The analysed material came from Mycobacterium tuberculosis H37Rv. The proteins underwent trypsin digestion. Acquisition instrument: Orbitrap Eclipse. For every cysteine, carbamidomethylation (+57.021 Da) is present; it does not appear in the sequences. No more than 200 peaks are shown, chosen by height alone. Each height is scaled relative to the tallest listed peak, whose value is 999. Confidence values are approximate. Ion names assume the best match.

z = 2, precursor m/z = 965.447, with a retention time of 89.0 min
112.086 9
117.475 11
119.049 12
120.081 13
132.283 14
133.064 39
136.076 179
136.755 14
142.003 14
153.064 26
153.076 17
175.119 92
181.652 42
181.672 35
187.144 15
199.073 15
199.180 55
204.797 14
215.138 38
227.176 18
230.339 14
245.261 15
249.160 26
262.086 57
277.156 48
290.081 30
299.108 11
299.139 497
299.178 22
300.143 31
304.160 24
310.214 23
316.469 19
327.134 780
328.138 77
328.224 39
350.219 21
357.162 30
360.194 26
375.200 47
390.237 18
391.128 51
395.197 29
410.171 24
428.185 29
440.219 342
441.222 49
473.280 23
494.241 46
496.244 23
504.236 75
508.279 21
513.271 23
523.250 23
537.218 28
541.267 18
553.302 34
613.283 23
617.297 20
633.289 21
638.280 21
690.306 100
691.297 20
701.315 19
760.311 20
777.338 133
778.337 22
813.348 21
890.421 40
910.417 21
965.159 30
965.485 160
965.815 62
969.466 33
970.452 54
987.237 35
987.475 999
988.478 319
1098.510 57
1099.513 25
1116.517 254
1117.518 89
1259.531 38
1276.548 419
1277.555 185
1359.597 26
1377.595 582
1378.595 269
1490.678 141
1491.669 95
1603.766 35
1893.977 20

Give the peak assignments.
987.475 is y9; 327.134 is b2; 1377.595 is y12; 299.139 is a2; 1276.548 is y11; 440.219 is b3; 988.478 is y9 isotope; 1378.595 is y12 isotope; 1116.517 is y10; 1277.555 is y11 isotope; 136.076 is imm Y; 1490.678 is y13; 777.338 is y7; 690.306 is y6; 1491.669 is y13 isotope; 175.119 is y1; 1117.518 is y10 isotope; 328.138 is b2 isotope; 1098.510 is y10-H2O; 262.086 is TC internal; 199.180 is LL-CO internal; 970.452 is y9-NH3; 391.128 is TCE internal; 441.222 is b3 isotope; 277.156 is YL internal; 375.200 is y3; 494.241 is y9^2+; 890.421 is y8; 328.224 is LLT internal; 1259.531 is y11-NH3; 215.138 is LT internal; 1603.766 is y14; 553.302 is b4; 969.466 is y9-H2O; 300.143 is a2 isotope; 290.081 is CE internal; 249.160 is YL-CO internal; 1359.597 is y12-H2O; 1099.513 is y10-H2O isotope; 304.160 is y2; 613.283 is PLSGEE internal; 310.214 is LLT-H2O internal; 778.337 is y7 isotope; 633.289 is y5; 760.311 is y7-NH3; 227.176 is LL internal; 390.237 is YLL internal; 187.144 is LT-CO internal; 112.086 is imm R-NH3

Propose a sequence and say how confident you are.
YYLLTCEPLSGEEAER (firm, 99%)